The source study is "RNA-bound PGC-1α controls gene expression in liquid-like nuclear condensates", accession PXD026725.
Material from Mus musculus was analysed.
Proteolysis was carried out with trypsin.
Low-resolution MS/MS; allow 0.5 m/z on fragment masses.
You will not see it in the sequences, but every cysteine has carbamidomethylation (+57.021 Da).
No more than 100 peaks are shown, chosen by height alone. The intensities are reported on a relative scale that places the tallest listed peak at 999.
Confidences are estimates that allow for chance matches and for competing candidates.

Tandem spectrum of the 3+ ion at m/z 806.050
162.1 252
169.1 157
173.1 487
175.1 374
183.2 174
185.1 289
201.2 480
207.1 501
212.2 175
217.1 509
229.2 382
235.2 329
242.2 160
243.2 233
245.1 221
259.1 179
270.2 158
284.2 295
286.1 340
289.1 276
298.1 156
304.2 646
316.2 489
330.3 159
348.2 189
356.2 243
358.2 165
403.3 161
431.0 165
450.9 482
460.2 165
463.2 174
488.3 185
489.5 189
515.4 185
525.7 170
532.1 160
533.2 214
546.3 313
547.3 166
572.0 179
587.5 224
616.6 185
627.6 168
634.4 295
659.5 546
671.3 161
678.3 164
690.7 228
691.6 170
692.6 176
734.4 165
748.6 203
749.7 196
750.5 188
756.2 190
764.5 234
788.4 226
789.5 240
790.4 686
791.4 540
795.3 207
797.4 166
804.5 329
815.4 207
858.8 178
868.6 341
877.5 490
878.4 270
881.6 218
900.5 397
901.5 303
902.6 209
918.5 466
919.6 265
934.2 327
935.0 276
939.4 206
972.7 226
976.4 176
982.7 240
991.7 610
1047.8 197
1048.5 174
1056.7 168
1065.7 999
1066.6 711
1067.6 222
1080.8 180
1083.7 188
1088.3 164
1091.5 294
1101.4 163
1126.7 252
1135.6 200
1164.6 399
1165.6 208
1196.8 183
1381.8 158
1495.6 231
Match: FSSLDLEEDSEVFKMLQENR
Estimated probability: 99%
PTMs: none; Matched intensity: 36%; Backbone bonds with an ion: 13 of 19; Protein match: PDZ and LIM domain protein 2 (Pdlim2, Q8R1G6); Position in protein: 208-227; Organism: Mus musculus; Precursor neutral mass: 2415.128 Da
Peak assignments:
| m/z | ion |
|---|---|
| 175.1 | y1 |
| 207.1 | a2 |
| 217.1 | b2-H2O |
| 235.2 | b2 |
| 289.1 | y2 |
| 304.2 | b3-H2O |
| 330.3 | y5^2+ |
| 546.3 | y4 |
| 659.5 | y5 |
| 748.6 | y12^2+ |
| 790.4 | y6 |
| 877.5 | y14^2+ |
| 900.5 | y7-H2O |
| 918.5 | y7 |
| 919.6 | y7 iso1 |
| 934.2 | y15^2+ |
| 991.7 | y16^2+ |
| 1065.7 | y8 |
| 1066.6 | y8 iso1 |
| 1091.5 | y18^2+ |
| 1164.6 | y9 |
| 1165.6 | y9 iso1 |